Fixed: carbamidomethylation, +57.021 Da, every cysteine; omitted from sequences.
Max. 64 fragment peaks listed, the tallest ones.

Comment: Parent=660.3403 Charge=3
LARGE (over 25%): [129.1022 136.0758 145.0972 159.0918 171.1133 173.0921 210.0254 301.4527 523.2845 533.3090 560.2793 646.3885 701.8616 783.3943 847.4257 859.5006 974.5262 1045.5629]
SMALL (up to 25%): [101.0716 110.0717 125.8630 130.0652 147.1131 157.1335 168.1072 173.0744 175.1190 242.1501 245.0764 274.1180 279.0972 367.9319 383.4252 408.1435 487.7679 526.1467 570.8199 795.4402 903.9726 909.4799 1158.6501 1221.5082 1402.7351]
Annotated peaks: [(175.12, "y1"), (646.39, "y5"), (859.50, "y8"), (974.53, "y9"), (487.77, "y9²⁺"), (1045.56, "y10"), (523.28, "y10²⁺"), (1158.65, "y11"), (701.86, "y13²⁺"), (783.39, "y14²⁺"), (847.43, "y16²⁺"), (903.97, "y17²⁺"), (173.09, "b2"), (570.82, "y11-H2O²⁺"), (145.10, "a2"), (171.11, "internal LG"), (242.15, "internal ALG"), (245.08, "internal DE"), (279.10, "internal YD"), (408.14, "internal YDE"), (136.08, "Imm-Y")]
Candidates:
#1 TALGAYDELADGGVKELTR | 0.99
Monoisotopic mass: 1978.0007 Da | Share of listed intensity explained: 61% | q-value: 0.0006 | Neutral mass: 1977.999 Da | Order not shown by the fragments: T1-A2, G4-A5, D7-E8, G12-V14, K15-T18

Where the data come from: Proteolytic enzyme: trypsin. Spectra were recorded on Q Exactive using HCD fragmentation.